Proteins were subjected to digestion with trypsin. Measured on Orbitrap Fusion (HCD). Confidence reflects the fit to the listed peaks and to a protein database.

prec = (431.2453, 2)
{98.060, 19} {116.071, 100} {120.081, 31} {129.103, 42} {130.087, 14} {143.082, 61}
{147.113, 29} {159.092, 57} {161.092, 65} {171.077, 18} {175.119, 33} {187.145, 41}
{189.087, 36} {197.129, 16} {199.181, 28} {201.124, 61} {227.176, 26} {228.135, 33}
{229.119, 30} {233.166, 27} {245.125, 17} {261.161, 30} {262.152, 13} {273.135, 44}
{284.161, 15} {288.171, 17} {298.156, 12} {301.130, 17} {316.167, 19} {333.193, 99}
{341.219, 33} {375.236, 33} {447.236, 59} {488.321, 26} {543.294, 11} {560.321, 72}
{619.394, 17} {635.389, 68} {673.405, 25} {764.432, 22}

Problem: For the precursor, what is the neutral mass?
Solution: 860.476 Da [(m/z − 1.00728) × 2].

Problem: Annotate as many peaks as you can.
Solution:
  129.103 y1-H2O
  130.087 y1-NH3
  147.113 y1
  159.092 W immonium
  161.092 a2
  171.077 b2-H2O
  189.087 b2
  284.161 b3-H2O
  316.167 y2-NH3
  333.193 y2
  341.219 int(ILN)
  447.236 y3
  543.294 y4-NH3
  560.321 y4
  673.405 y5

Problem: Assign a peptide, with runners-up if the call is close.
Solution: STILNWK 0.99

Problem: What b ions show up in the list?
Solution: b2.

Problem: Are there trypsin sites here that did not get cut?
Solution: No site was missed.

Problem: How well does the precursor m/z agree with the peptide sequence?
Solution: Referenced to the computed m/z of 431.2451, the error is +0.5 ppm.